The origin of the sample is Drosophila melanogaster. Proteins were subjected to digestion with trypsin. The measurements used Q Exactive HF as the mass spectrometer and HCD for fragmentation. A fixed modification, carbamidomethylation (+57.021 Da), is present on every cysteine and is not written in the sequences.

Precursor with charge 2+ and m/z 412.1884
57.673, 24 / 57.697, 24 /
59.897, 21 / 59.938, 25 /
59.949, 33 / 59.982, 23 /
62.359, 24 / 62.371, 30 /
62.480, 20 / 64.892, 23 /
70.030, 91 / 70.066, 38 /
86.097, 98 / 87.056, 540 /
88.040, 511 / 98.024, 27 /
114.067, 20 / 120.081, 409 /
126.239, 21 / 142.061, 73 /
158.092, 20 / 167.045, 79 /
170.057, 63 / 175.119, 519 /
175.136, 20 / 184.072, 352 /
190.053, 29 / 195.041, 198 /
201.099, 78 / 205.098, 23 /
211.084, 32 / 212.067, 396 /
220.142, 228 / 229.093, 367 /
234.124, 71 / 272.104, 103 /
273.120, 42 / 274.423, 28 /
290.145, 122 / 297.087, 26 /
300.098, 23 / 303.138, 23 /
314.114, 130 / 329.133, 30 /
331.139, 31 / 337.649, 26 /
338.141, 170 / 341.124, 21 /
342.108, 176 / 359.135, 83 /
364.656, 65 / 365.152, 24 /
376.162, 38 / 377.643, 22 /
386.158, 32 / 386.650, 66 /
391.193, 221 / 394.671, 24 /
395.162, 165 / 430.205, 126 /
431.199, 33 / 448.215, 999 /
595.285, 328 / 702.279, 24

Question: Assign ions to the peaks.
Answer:
175.119 → y1
290.145 → y2
391.193 → y3
448.215 → y4
595.285 → y5
229.093 → b2
376.162 → b3
158.092 → y1-NH3
273.120 → y2-NH3
430.205 → y4-H2O
211.084 → b2-H2O
212.067 → b2-NH3
359.135 → b3-NH3
87.056 → a1
201.099 → a2
205.098 → int. FG
88.040 → imm(D)
120.081 → imm(F)

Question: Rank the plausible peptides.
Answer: NNFGTDR
How sure: 99%

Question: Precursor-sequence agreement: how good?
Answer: Against the calculated m/z of 412.1883, the error is +0.3 ppm.

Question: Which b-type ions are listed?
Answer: b2 and b3.

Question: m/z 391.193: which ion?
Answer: The ion y3 gives the peak at m/z 391.193; it corresponds to the last 3 residues (TDR), charge 1+.

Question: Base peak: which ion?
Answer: m/z 448.215 is assigned as y4, that is, the last 4 residues (GTDR), charge 1+.